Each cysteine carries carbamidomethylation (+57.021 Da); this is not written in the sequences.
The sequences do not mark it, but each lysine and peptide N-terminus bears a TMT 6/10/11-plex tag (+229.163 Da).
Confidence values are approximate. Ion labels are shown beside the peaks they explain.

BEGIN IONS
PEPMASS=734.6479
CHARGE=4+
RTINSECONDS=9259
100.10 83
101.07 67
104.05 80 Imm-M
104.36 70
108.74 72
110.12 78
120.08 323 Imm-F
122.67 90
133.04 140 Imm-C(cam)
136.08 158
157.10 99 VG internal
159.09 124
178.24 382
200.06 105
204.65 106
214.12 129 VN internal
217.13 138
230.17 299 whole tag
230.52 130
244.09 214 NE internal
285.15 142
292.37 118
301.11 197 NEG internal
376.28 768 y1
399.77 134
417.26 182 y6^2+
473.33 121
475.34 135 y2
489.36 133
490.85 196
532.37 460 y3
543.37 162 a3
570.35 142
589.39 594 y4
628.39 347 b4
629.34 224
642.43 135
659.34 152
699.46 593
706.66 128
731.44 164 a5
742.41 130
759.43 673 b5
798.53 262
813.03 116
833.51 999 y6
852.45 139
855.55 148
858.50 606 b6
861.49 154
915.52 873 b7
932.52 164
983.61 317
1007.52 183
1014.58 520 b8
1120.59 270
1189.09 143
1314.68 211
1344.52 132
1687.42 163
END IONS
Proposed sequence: LEVGMVGVNEGLISSVECPFGGVK - fairly confident, 90%
PTMs: only the fixed ones
Elemental formula: C124[13C]8H217N29[15N]2O39S2
Intensity explained: 56%
Cleavages seen: 10 of 23
From protein: Succinate-semialdehyde dehydrogenase (ALDH5A1, A0ABI7ZDB1)
Organism: Felis catus
Precursor neutral mass: 2934.562 Da

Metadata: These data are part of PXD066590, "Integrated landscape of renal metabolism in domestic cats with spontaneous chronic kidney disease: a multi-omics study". The sample comes from Felis catus. Proteins were proteolysed with trypsin. MS/MS acquired on Orbitrap Fusion Lumos.